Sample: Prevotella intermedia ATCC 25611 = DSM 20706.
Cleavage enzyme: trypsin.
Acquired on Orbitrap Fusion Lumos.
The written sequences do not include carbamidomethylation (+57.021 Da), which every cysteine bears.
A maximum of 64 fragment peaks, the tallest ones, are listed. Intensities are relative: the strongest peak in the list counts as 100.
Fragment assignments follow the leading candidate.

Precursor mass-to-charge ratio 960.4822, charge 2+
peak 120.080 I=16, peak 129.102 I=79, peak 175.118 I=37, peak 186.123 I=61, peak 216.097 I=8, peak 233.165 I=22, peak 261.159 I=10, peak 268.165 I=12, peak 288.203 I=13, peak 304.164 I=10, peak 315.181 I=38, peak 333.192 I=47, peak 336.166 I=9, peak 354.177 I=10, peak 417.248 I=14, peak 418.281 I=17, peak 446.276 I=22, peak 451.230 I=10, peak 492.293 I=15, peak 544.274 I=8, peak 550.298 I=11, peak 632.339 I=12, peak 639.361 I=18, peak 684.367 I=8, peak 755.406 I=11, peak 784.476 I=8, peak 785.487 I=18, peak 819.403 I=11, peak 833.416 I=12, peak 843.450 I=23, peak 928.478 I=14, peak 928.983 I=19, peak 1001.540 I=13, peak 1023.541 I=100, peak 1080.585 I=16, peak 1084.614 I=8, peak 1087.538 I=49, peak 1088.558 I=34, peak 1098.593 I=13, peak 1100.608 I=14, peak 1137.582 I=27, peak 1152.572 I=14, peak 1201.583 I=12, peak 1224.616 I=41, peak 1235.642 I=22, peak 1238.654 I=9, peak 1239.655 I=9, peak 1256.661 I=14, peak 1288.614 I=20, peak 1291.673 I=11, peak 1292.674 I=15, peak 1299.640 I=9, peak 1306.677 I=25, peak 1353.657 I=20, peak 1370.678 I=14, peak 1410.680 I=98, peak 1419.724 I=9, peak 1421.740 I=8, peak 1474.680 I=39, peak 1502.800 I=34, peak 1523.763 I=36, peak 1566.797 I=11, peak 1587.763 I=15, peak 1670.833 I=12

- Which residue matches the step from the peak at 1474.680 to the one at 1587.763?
  Between the peaks lies a gap of 113.083, matching leucine or isoleucine (L/I), for which the residue mass is 113.084.

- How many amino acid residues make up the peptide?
  17 residues.

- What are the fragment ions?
  175.12: y1 | 288.20: y2 | 492.29: y4 | 639.36: y5 | 843.45: y7 | 1087.54: y9 | 544.27: y9^2 | 1201.58: y10 | 1288.61: y11 | 1474.68: y13 | 1587.76: y14 | 186.12: b2 | 333.19: b3 | 446.28: b4 | 632.34: b6 | 833.42: b8 | 1023.54: y9-CH4SO | 1137.58: y10-CH4SO | 1224.62: y11-CH4SO | 1353.66: y12-CH4SO | 1410.68: y13-CH4SO | 1523.76: y14-CH4SO | 1670.83: y15-CH4SO | 315.18: b3-H2O | 418.28: a4 | 928.48: prec-CH4SO^2 | 120.08: immonium F | 928.98: prec-CH4SO^2 iso1

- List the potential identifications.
  GKFIGESNPM(ox)GFFGFIR
Reliability: probable, 90%

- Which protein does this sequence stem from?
  Uncharacterized protein (CLI71_01770, A0A2A6EIA8), residues 171 to 187; it is shared, with other genes numbering 8.

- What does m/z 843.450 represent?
  The ion y7 gives the peak at m/z 843.450; it corresponds to the last 7 residues (GFFGFIR), charge 1+.